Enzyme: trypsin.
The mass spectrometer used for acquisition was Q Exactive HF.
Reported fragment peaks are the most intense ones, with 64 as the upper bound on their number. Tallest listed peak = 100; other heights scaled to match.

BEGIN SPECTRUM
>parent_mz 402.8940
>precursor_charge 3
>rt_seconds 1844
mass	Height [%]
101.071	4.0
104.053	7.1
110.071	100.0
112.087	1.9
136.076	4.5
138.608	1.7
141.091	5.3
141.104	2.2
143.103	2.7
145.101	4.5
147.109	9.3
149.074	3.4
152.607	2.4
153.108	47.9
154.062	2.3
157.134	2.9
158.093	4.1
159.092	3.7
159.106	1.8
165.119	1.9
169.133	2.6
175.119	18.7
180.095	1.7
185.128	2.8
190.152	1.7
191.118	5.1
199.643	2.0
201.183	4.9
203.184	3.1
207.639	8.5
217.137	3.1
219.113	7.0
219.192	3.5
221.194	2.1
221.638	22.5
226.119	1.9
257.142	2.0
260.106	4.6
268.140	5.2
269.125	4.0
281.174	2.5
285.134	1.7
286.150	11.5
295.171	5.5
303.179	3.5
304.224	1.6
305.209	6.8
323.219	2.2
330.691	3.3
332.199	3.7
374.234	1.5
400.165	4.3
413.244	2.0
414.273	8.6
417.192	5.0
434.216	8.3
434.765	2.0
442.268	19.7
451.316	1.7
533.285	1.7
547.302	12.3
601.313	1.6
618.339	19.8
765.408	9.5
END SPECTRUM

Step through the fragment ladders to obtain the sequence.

The uncharged mass of the precursor at m/z 402.8940 (3+) is 1205.660 Da.

y ions in order from the C-terminus, measured from water plus a proton (19.018):
y1 175.119: +156.101 = R
y2 303.179: +128.060 = Q
y3 434.216: +131.037 = M
y4 547.302: +113.086 = L/I
y5 618.339: +71.037 = A
y6 765.408: +147.069 = F
What is left from the last y ion to MH+: 441.26 = H with the terminal +304.21

Answer: the peptide is [+304.2054]-HFALMQR, with calculated mass 1205.665 Da. The ladders do not distinguish L from I.

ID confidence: 99%
Peak assignments:
110.071	immonium H
221.638	b(1) 2+
618.339	y(5)
442.268	b(1)
175.119	y(1)
547.302	y(4)
286.150	y(2)-NH3
765.408	y(6)
414.273	a(1)
434.216	y(3)
104.053	immonium M
219.113	int(FA)
305.209	cleaved tag
295.171	b(2) 2+
191.118	int(FA-CO)
417.192	y(3)-NH3
260.106	int(MQ)
158.093	y(1)-NH3
101.071	immonium Q
332.199	int(FAL)
303.179	y(2)
330.691	b(3) 2+
157.134	int(AL-CO)
185.128	int(AL)
112.087	immonium R-NH3
601.313	y(5)-NH3